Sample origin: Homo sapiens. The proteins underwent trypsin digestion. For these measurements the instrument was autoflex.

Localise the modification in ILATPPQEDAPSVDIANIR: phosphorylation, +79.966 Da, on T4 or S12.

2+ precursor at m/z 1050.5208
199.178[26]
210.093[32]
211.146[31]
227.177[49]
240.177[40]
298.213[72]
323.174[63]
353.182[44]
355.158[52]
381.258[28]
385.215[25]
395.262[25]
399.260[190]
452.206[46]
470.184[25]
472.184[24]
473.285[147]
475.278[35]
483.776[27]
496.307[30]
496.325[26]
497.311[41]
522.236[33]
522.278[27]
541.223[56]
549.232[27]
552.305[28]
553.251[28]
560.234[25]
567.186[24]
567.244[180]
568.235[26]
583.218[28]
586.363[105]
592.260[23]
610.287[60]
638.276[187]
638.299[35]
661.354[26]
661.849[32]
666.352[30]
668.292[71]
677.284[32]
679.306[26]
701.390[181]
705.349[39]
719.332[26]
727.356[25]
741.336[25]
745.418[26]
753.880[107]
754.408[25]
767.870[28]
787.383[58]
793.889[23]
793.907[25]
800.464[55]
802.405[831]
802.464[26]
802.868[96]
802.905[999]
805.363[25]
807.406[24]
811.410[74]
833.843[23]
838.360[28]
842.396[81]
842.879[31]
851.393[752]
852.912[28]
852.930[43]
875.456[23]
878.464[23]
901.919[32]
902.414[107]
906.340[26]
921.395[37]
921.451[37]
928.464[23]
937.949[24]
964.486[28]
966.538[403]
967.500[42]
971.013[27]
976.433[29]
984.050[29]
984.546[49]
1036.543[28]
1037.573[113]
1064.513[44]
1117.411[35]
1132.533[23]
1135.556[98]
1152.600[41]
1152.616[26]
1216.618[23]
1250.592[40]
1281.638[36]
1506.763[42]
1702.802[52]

b4 at 399.260, y15^2 at 851.393 and y10 at 1135.556 can be explained by S12 but not by T4. So it is S12: ILATPPQEDAPS(ph)VDIANIR.

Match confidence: confident
Peak labels:
m/z 199.178: a2
m/z 227.177: b2
m/z 298.213: b3
m/z 323.174: internal PPQ
m/z 385.215: y3-NH3
m/z 399.260: b4
m/z 473.285: y4
m/z 483.776: y9-H3PO4^2
m/z 496.307: b5
m/z 541.223: internal PQEDA
m/z 567.244: internal PPQED
m/z 586.363: y5
m/z 638.276: internal PPQEDA
m/z 701.390: y6
m/z 705.349: y13-H3PO4^2
m/z 753.880: y14-H3PO4^2
m/z 800.464: y7
m/z 802.405: y15-H3PO4^2
m/z 802.868: y14^2
m/z 802.905: y15-H3PO4^2 13C
m/z 842.396: y15-H2O^2
m/z 842.879: y15-NH3^2
m/z 851.393: y15^2
m/z 852.930: y16-H3PO4^2
m/z 901.919: y16^2
m/z 966.538: y9-H3PO4
m/z 1036.543: b10
m/z 1037.573: y10-H3PO4
m/z 1064.513: y9
m/z 1135.556: y10
m/z 1152.600: y11-H3PO4
m/z 1250.592: y11
m/z 1281.638: y12-H3PO4
m/z 1506.763: y14-H3PO4